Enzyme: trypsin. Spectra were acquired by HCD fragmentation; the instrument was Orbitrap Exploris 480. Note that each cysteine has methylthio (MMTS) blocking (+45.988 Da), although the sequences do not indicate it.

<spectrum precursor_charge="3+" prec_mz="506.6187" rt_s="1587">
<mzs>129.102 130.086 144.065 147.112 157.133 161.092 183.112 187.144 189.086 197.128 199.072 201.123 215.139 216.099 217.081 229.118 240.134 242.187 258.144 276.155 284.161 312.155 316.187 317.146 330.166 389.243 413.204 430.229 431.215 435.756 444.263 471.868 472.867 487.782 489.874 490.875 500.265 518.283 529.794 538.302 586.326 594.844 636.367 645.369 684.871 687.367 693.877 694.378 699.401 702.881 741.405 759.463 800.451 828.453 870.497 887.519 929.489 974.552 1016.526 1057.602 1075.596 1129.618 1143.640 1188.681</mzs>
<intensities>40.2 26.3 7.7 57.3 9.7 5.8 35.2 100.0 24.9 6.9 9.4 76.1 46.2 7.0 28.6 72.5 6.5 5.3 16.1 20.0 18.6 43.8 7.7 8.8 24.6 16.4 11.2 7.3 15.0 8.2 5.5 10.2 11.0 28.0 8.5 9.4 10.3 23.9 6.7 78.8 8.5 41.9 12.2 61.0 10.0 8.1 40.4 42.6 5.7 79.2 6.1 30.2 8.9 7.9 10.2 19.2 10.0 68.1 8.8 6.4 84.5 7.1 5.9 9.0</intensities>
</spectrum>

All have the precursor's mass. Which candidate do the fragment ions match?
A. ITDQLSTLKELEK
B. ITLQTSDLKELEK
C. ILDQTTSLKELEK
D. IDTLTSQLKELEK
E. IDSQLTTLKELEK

Option D: IDTLTSQLKELEK. Matched b and y ions by option: 11 for A, 8 for B, 7 for C, 18 for D and 9 for E.

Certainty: 99%
Fragment matches: {"129.102": "y(1)-H2O", "130.086": "y(1)-NH3", "147.112": "y(1)", "161.092": "internal-TS-CO", "187.144": "internal-TL-CO", "189.086": "internal-TS", "197.128": "internal-TL-H2O", "199.072": "internal-DT-H2O", "201.123": "a(2)", "215.139": "internal-TL", "216.099": "internal-SQ", "217.081": "internal-DT", "229.118": "b(2)", "242.187": "internal-LK", "258.144": "y(2)-H2O", "276.155": "y(2)", "312.155": "b(3)-H2O", "316.187": "internal-TLT", "317.146": "internal-TSQ", "330.166": "b(3)", "389.243": "y(3)", "430.229": "internal-LTSQ", "431.215": "internal-DTLT", "444.263": "y(7)++", "487.782": "y(8)++", "500.265": "y(4)-H2O", "518.283": "y(4)", "529.794": "y(9)-NH3++", "538.302": "y(9)++", "586.326": "y(10)-NH3++", "594.844": "y(10)++", "636.367": "y(11)-H2O++", "645.369": "y(11)++", "693.877": "y(12)-H2O++", "694.378": "y(12)-H2O++ iso1", "702.881": "y(12)++", "759.463": "y(6)", "870.497": "y(7)-NH3", "887.519": "y(7)", "974.552": "y(8)", "1075.596": "y(9)", "1129.618": "b(10)", "1188.681": "y(10)"}